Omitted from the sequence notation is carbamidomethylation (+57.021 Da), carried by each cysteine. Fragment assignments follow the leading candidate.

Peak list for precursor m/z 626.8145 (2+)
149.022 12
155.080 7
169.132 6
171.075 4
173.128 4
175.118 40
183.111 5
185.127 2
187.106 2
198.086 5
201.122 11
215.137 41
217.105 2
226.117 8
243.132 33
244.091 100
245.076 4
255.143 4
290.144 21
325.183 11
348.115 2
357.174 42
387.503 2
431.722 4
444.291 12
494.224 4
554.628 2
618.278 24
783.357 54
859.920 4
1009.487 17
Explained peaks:
175.118: y1
290.144: y2
783.357: y7
244.091: b2
357.174: b3
494.224: internal PPSPN[Deamidated]
Putative IDs:
1. DQLLPPSPN[Deamidated]N[Deamidated]R (confidence 0.95)
Mods: deamidation on N9 and deamidation on N10
Molecular formula: C53H85N15O20
Calculated monoisotopic mass: 1251.6095 Da
Precursor error: +3.9 ppm
Intensity explained: 53%
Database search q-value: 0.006
Source protein: Collagen alpha-1(VI) chain (COL6A1, P12109)
Position in protein: 712-722
Organism: Homo sapiens

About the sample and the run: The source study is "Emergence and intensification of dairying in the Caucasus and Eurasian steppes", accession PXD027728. The specimen is from Homo sapiens. Recorded for this sample: material: dental calculus. The enzyme used for digestion was trypsin. MS instrument: Q Exactive.